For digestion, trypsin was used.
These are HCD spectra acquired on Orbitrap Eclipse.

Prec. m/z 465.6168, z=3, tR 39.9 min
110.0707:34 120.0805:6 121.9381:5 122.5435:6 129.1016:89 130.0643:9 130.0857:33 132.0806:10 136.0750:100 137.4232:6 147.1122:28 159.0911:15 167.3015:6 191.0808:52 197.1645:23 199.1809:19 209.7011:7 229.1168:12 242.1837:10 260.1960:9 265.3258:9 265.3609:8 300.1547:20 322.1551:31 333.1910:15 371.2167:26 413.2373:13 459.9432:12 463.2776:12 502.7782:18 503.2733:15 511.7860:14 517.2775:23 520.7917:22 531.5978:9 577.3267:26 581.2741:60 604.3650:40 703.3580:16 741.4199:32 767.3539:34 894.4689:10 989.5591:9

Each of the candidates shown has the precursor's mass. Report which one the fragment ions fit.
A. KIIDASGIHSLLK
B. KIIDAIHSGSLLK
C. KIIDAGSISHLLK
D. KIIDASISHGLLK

Answer B: KIIDAIHSGSLLK. Matching the b and y ions to the spectrum gives 7 for A, 10 for B, 7 for C and 7 for D.

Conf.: 99%
Peak labels: imm(H) 110.0707, y1-H2O 129.1016, y1-NH3 130.0857, y1 147.1122, b2 242.1837, y2 260.1960, int IDA 300.1547, y7^2+ 371.2167, int IIDA 413.2373, precursor-NH3^3+ 459.9432, y9^2+ 463.2776, b10-H2O^2+ 502.7782, b10-NH3^2+ 503.2733, b10^2+ 511.7860, y10^2+ 520.7917, y11^2+ 577.3267, y6 604.3650, y7 741.4199